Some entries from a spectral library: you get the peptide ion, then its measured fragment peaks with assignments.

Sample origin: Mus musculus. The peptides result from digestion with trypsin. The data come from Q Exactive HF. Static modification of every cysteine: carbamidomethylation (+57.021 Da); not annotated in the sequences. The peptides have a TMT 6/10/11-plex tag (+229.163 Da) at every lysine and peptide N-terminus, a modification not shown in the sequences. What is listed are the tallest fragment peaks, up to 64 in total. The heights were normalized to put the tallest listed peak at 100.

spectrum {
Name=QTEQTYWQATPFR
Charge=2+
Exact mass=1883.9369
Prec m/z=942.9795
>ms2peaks
(101.07, 8) <immonium Q>
(112.09, 8) <immonium R-NH3>
(120.08, 9) <immonium F>
(136.08, 27) <immonium Y>
(158.09, 12) <y1-NH3>
(159.09, 38) <immonium W>
(173.15, 12)
(175.12, 45) <y1>
(176.16, 10)
(186.15, 8)
(188.16, 14)
(217.13, 22) <PF-CO internal>
(230.17, 100) <intact tag>
(245.13, 15) <PF internal>
(247.20, 14)
(262.16, 8)
(298.12, 7)
(305.16, 16) <y2-NH3>
(315.15, 11) <WQ internal>
(330.23, 39) <a1>
(350.15, 7) <YW internal>
(358.23, 56) <b1>
(359.21, 6)
(376.28, 7)
(402.21, 38) <y3-NH3>
(415.25, 6)
(419.24, 30) <y3>
(431.28, 10) <a2>
(459.28, 19) <b2>
(503.26, 7) <y4-NH3>
(520.29, 9) <y4>
(560.33, 12) <a3>
(588.32, 30) <b3>
(591.33, 11) <y5>
(605.35, 7)
(688.38, 11) <a4>
(716.38, 29) <b4>
(719.39, 10) <y6>
(773.40, 9)
(789.43, 8) <a5>
(799.42, 16) <b5-H2O>
(804.34, 6)
(817.43, 36) <b5>
(905.47, 14) <y7>
(920.96, 8)
(934.47, 10) <parent-NH3 2+>
(952.50, 16) <a6>
(962.48, 12) <b6-H2O>
(980.49, 45) <b6>
(1068.53, 11) <y8>
(1089.47, 7)
(1138.58, 7) <a7>
(1166.57, 14) <b7>
(1169.58, 11) <y9>
(1294.63, 10) <b8>
(1297.64, 14) <y10>
(1426.68, 10) <y11>
(1483.69, 8)
(1527.73, 18) <y12>
(1683.80, 7)
(1686.81, 6)
(1710.80, 8)
(1726.83, 9)
(1727.82, 24)
}
Posterior probability: 99%

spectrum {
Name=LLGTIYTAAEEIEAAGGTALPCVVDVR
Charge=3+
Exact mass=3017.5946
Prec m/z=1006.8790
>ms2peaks
(102.06, 7) <immonium E>
(115.09, 4) <AA-CO internal>
(136.08, 21) <immonium Y>
(143.08, 8) <AA internal>
(158.09, 4) <y1-NH3>
(173.09, 9) <TA internal>
(175.12, 24) <y1>
(197.13, 6) <TI-H2O internal>
(201.09, 20) <AE internal>
(215.14, 7) <TI internal>
(230.17, 18) <intact tag>
(241.08, 7)
(243.13, 10) <EI internal>
(244.13, 4) <TAA internal>
(247.11, 14)
(257.16, 5) <y2-NH3>
(258.09, 16) <PC internal>
(266.15, 5)
(272.12, 5) <AAE internal>
(274.19, 100) <y2>
(314.17, 4) <IEA internal>
(330.13, 10) <AEE internal>
(343.25, 9) <b1>
(354.17, 4)
(355.25, 5)
(357.16, 14) <PCV internal>
(376.28, 10)
(389.21, 7) <y3>
(445.78, 5)
(456.23, 6) <PCVV internal>
(456.34, 6) <b2>
(487.30, 47)
(496.31, 18)
(513.36, 6) <b3>
(522.82, 63)
(531.82, 11)
(558.34, 4)
(567.34, 16)
(571.26, 9) <PCVVD internal>
(596.40, 5) <b4-H2O>
(614.41, 34) <b4>
(631.87, 5)
(699.50, 6) <a5>
(709.48, 9) <b5-H2O>
(727.49, 60) <b5>
(827.41, 5) <y7-NH3>
(844.44, 46) <y7>
(890.56, 36) <b6>
(947.59, 4)
(957.52, 13) <y8>
(973.60, 15) <b7-H2O>
(991.60, 25) <b7>
(1028.56, 10) <y9>
(1044.63, 12) <b8-H2O>
(1062.64, 24) <b8>
(1129.60, 5) <y10>
(1133.68, 22) <b9>
(1186.63, 10) <y11>
(1225.63, 4) <y12-H2O>
(1243.65, 20) <y12>
(1262.72, 11) <b10>
(1314.68, 9) <y13>
(1385.72, 5) <y14>
(1391.76, 14) <b11>
}
Posterior probability: 99%

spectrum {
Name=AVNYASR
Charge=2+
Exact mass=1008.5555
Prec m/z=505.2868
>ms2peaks
(101.07, 11)
(110.07, 9)
(112.09, 16) <immonium R-NH3>
(115.09, 10)
(116.07, 15)
(133.04, 4)
(136.08, 50) <immonium Y>
(141.07, 9)
(158.09, 32) <y1-NH3>
(169.06, 9)
(173.15, 4)
(175.12, 58) <y1>
(176.16, 10)
(186.09, 15)
(186.15, 4)
(188.16, 11)
(190.06, 5)
(196.07, 4)
(214.07, 10)
(214.08, 5)
(214.12, 8)
(214.86, 8)
(230.17, 100) <intact tag>
(231.10, 5)
(232.07, 4)
(245.12, 13) <y2-NH3>
(248.18, 15)
(250.12, 4)
(260.07, 5)
(262.15, 3) <y2>
(270.06, 9)
(273.21, 16) <a1>
(278.11, 8)
(287.08, 9)
(301.21, 30) <b1>
(316.16, 4) <y3-NH3>
(318.12, 10)
(349.15, 4) <NYA internal>
(358.23, 5)
(372.28, 9) <a2>
(376.28, 54)
(376.30, 4)
(400.28, 24) <b2>
(479.22, 4) <y4-NH3>
(486.32, 7) <a3>
(487.31, 30)
(489.27, 4)
(496.25, 4) <y4>
(514.32, 74) <b3>
(576.30, 18)
(593.27, 4) <y5-NH3>
(610.30, 4) <y5>
(618.40, 11)
(649.39, 20) <a4>
(677.38, 35) <b4>
(705.44, 18)
(709.36, 9) <y6>
(748.42, 9) <b5>
(792.47, 12)
(833.43, 3)
(834.42, 4)
(851.44, 22)
(852.45, 37)
(854.46, 20)
}
Posterior probability: 99%

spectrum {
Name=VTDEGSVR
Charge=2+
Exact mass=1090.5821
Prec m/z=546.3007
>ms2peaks
(102.06, 13) <immonium E>
(112.09, 14) <immonium R-NH3>
(115.09, 9)
(116.07, 13)
(142.10, 10)
(155.08, 8)
(158.09, 27) <y1-NH3>
(159.11, 10)
(173.13, 69)
(173.15, 7)
(175.12, 85) <y1>
(176.16, 7)
(183.08, 8)
(186.15, 9)
(187.11, 3)
(188.16, 9)
(200.10, 6)
(201.12, 29)
(214.57, 8)
(217.08, 7)
(230.17, 100) <intact tag>
(245.08, 3)
(256.09, 5)
(257.16, 15) <y2-NH3>
(274.19, 8) <y2>
(301.24, 30) <a1>
(302.59, 6)
(309.16, 3)
(327.17, 9)
(329.24, 24) <b1>
(330.17, 3)
(346.12, 3) <TDE internal>
(355.16, 3)
(376.28, 32)
(401.22, 7) <y4-NH3>
(418.24, 47) <y4>
(430.29, 12) <b2>
(491.30, 14)
(529.27, 10) <y5-H2O>
(548.29, 16)
(562.34, 24)
(645.29, 3) <y6-NH3>
(646.36, 6) <a4>
(662.31, 9) <y6>
(673.37, 7)
(674.36, 19) <b4>
(690.40, 7)
(719.33, 3)
(731.38, 37) <b5>
(761.44, 3)
(763.36, 19) <y7>
(790.42, 29) <a6>
(800.40, 19) <b6-H2O>
(818.41, 30) <b6>
(862.43, 12)
(889.49, 6)
(916.44, 11)
(918.44, 3)
(919.46, 12)
(920.45, 3)
(933.47, 19)
(934.47, 44)
(936.48, 23)
(937.48, 23)
}
Posterior probability: 99%

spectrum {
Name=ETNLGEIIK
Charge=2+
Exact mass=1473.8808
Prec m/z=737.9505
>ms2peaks
(100.10, 3)
(102.06, 3) <immonium E>
(136.08, 3)
(167.09, 17)
(173.15, 7)
(175.16, 2)
(176.16, 7)
(186.15, 8)
(188.16, 10)
(197.13, 2)
(216.10, 4) <TN internal>
(221.16, 2)
(229.17, 4)
(230.17, 100) <intact tag>
(248.18, 2)
(300.16, 6) <LGE internal>
(301.24, 4)
(329.18, 2) <TNL internal>
(329.24, 5)
(331.22, 24) <a1>
(331.25, 2)
(359.21, 30) <b1>
(376.28, 54) <y1>
(400.28, 6)
(414.20, 4) <NLGE internal>
(416.23, 2)
(432.27, 9) <a2>
(460.26, 15) <b2>
(461.26, 5)
(475.25, 20)
(489.36, 28) <y2>
(530.28, 4)
(546.31, 12) <a3>
(552.29, 2)
(556.29, 4) <b3-H2O>
(560.30, 6)
(565.30, 11)
(574.30, 45) <b3>
(602.44, 16) <y3>
(626.37, 5)
(633.39, 2)
(659.39, 13) <a4>
(687.39, 15) <b4>
(727.42, 2)
(729.44, 3) <parent-NH3 2+>
(731.49, 5) <y4>
(744.41, 16) <b5>
(755.41, 10)
(788.51, 19) <y5>
(845.46, 17) <a6>
(856.43, 2) <b6-NH3>
(873.45, 56) <b6>
(901.60, 8) <y6>
(958.55, 5) <a7>
(986.54, 23) <b7>
(1015.63, 2) <y7>
(1099.62, 8) <b8>
(1116.68, 4) <y8>
(1245.72, 4)
(1299.75, 2)
(1316.76, 5)
(1317.76, 13)
(1319.78, 9)
(1320.77, 9)
}
Posterior probability: 99%

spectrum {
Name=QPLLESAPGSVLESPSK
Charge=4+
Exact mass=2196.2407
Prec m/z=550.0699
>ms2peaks
(102.06, 19) <immonium E>
(120.08, 28)
(136.08, 8)
(155.08, 21) <PG internal>
(157.10, 8) <SP-CO internal>
(159.11, 5) <SV-CO internal>
(175.12, 6)
(176.16, 4)
(181.06, 7)
(185.09, 5) <SP internal>
(187.11, 4) <SV internal>
(199.07, 10)
(214.12, 5)
(215.14, 5) <LE-CO internal>
(224.10, 38) <PGS-H2O internal>
(226.12, 5) <APG internal>
(228.14, 6)
(230.17, 43) <intact tag>
(242.11, 30) <PGS internal>
(243.13, 11) <LE internal>
(270.69, 13)
(280.68, 19) <y3 2+>
(284.69, 8)
(288.20, 21)
(295.18, 11)
(312.16, 8)
(313.19, 17)
(323.17, 18)
(330.23, 12) <a1>
(341.18, 16) <PGSV internal>
(357.23, 4)
(358.23, 100) <b1>
(376.28, 48) <y1>
(426.27, 9)
(445.30, 4) <y2-H2O>
(454.27, 5) <PGSVL internal>
(455.28, 11) <b2>
(463.31, 57) <y2>
(473.29, 6)
(486.27, 9)
(491.30, 4)
(523.34, 5)
(540.37, 15) <a3>
(560.36, 62) <y3>
(568.37, 74) <b3>
(578.34, 13)
(587.32, 8)
(624.39, 5)
(647.39, 34) <y4>
(653.46, 5) <a4>
(662.30, 9)
(681.45, 35) <b4>
(688.37, 4)
(714.43, 5)
(721.45, 4)
(758.43, 9) <y5-H2O>
(763.35, 4)
(776.44, 17) <y5>
(810.49, 15) <b5>
(879.52, 16) <b6-H2O>
(889.52, 11) <y6>
(897.53, 11) <b6>
(950.55, 8) <b7-H2O>
(968.56, 14) <b7>
}
Posterior probability: 99%